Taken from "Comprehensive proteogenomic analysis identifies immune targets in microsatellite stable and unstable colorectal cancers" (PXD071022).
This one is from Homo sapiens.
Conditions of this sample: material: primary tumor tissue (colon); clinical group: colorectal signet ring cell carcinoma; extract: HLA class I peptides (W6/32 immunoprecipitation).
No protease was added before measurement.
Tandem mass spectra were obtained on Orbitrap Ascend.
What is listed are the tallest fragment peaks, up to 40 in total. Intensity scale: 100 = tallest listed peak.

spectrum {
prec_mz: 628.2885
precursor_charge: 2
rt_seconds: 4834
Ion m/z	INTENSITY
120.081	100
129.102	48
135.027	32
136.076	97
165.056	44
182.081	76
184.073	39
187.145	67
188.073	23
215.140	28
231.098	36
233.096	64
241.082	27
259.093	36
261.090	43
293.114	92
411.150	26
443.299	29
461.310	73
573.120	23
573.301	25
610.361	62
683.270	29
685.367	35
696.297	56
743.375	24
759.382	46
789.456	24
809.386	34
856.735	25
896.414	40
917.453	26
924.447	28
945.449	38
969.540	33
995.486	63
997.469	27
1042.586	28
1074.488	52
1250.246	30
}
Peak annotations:
m/z 136.076: imm Y
m/z 293.114: y2-H2O
m/z 182.081: y1
m/z 233.096: a2
m/z 995.486: y8
m/z 1074.488: b9
m/z 759.382: b6
m/z 261.090: b2
m/z 945.449: b8
m/z 683.270: y5
m/z 924.447: y7
m/z 917.453: a8
m/z 573.301: b5
Suggested sequence: MEAKLWGEEY 0.99
Modifications: none; Molecular formula: C57H82N12O18S; Theoretical neutral mass: 1254.5591 Da; Error: +2.7 ppm; Explained intensity: 39%; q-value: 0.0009; From protein: Eukaryotic elongation factor 2 kinase (EEF2K, O00418); Residues: 189-198; Protein's organism: Homo sapiens; Measured neutral mass: 1254.562 Da; Stretches of unproven order: M1-E2, K4-L5, G7-E8